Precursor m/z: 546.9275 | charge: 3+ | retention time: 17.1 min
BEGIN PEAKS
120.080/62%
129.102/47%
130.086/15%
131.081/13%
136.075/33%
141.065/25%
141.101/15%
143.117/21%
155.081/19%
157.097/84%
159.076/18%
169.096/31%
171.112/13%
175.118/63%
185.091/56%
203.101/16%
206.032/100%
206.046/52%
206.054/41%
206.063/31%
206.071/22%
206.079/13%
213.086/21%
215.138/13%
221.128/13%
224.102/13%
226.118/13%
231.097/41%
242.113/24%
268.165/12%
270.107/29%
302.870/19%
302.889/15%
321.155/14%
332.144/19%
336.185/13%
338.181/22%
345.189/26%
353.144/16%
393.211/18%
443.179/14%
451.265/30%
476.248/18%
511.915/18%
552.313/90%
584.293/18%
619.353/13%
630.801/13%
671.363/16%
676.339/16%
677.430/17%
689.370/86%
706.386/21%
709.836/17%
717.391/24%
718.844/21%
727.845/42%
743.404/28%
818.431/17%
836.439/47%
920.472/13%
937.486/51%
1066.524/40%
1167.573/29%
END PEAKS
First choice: SPGTETETFHTIYR
Assignment confidence: 0.99
Mods: none
Formula: C72H107N19O25
Share of listed intensity explained: 59%
Bonds covered: 11 of 13
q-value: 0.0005
Fragment ions: {"120.080": "immonium F", "131.081": "internal GT-CO", "136.075": "immonium Y", "141.065": "internal GT-H2O", "155.081": "internal PG", "157.097": "a2", "159.076": "internal GT", "175.118": "y1", "185.091": "b2", "203.101": "internal TE-CO", "213.086": "internal TE-H2O", "215.138": "internal TI", "224.102": "b3-H2O", "231.097": "internal TE", "242.113": "b3", "321.155": "y2-NH3", "332.144": "internal TET", "336.185": "y5-H2O 2+", "338.181": "y2", "345.189": "y5 2+", "451.265": "y3", "552.313": "y4", "584.293": "y9 2+", "671.363": "y5-H2O", "689.370": "y5", "718.844": "y12-H2O 2+", "727.845": "y12 2+", "818.431": "y6-H2O", "836.439": "y6", "937.486": "y7", "1066.524": "y8", "1167.573": "y9"}

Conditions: The sample was taken from Mus musculus. Experimental condition: genotype: wild type; treatment: anti-DBT antibody pull-down. The digestion used trypsin. MS/MS on Q Exactive, fragmentation by HCD.